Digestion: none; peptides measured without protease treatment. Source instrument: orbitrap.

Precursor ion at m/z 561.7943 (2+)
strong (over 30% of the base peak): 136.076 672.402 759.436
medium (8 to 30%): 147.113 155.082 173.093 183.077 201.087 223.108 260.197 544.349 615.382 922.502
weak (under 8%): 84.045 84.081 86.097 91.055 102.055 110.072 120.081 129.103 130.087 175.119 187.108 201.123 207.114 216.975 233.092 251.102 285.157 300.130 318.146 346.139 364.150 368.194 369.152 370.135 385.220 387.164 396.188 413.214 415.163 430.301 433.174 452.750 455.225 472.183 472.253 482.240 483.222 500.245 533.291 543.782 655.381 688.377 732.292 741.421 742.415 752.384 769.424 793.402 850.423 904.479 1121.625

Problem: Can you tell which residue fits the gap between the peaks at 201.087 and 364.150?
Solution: Gap of 163.063 observed, consistent with residue mass 163.063 for tyrosine (Y).

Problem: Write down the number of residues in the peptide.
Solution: Number of residues: 11.

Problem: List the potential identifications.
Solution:
1) EAYSGANGILK: 99%

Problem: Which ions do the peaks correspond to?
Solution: 84.045 immonium E-H2O | 84.081 immonium K-NH3 | 86.097 immonium L/I | 102.055 a1 | 129.103 y1-H2O | 130.087 y1-NH3 | 136.076 immonium Y | 147.113 y1 | 173.093 a2 | 183.077 b2-H2O | 201.087 b2 | 223.108 internal-YS-CO | 233.092 internal-YS-H2O | 251.102 internal-YS | 260.197 y2 | 285.157 internal-NGI | 300.130 internal-GANG | 346.139 b3-H2O | 364.150 b3 | 430.301 y4 | 433.174 b4-H2O | 452.750 y9-H2O^2 | 544.349 y5 | 615.382 y6 | 655.381 y7-NH3 | 672.402 y7 | 732.292 b8-H2O | 741.421 y8-H2O | 742.415 y8-NH3 | 759.436 y8 | 904.479 y9-H2O | 922.502 y9

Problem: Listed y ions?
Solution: y1, y2, y4, y5, y6, y7, y8 and y9.

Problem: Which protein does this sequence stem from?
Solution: 3-hydroxyisobutyrate dehydrogenase, mitochondrial (HIBADH, P31937), residues 111 to 121.

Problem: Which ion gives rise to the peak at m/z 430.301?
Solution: The ion at m/z 430.301 is y4, corresponding to the last 4 residues (GILK), charge 1+.

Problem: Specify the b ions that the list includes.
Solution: b2 and b3.